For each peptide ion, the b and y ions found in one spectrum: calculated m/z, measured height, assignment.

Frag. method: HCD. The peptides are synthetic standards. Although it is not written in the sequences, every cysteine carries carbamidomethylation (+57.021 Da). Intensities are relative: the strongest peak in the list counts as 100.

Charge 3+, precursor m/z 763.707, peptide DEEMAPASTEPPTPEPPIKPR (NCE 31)
    '175.119' '2' y1
    '245.077' '46' b2
    '272.172' '7' y2
    '305.705' '1' y5++
    '354.232' '13' y6++
    '374.119' '57' b3
    '400.267' '4' y3
    '467.279' '6' y8++
    '505.160' '10' b4
    '517.803' '1' y9++
    '566.330' '3' y10++
    '576.197' '5' b5
    '610.404' '4' y5
    '614.856' '100' y11++
    '679.377' '2' y12++
    '707.456' '32' y6
    '729.901' '2' y13++
    '773.417' '5' y14++
    '808.936' '2' y15++
    '836.499' '1' y7
    '857.462' '40' y16++
    '892.981' '12' y17++
    '933.552' '20' y8
    '958.501' '5' y18++
    '1023.022' '4' y19++
    '1034.599' '2' y9
    '1131.652' '12' y10
    '1228.705' '49' y11
    '1357.747' '3' y12
    '1458.795' '2' y13
    '1545.827' '1' y14

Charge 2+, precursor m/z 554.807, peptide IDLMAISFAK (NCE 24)
    '147.113' '3' y1
    '218.150' '3' y2
    '229.118' '71' b2
    '342.202' '53' b3
    '365.218' '6' y3
    '384.210' '1' y7++
    '440.752' '25' y8++
    '452.250' '26' y4
    '473.243' '9' b4
    '544.280' '14' b5
    '565.334' '33' y5
    '636.372' '100' y6
    '657.364' '5' b6
    '767.412' '78' y7
    '880.496' '87' y8
    '995.523' '53' y9

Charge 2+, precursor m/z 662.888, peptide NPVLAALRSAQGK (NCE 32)
    '147.113' '21' y1
    '204.134' '18' y2
    '212.103' '33' b2
    '311.171' '70' b3
    '424.255' '20' b4
    '495.293' '8' b5
    '507.806' '12' y10++
    '557.341' '11' y11++
    '561.325' '6' b11++
    '605.867' '41' y12++
    '646.363' '20' y6
    '759.447' '18' y7
    '830.484' '45' y8
    '901.521' '100' y9
    '1014.605' '95' y10
    '1113.674' '15' y11
    '1121.643' '9' b11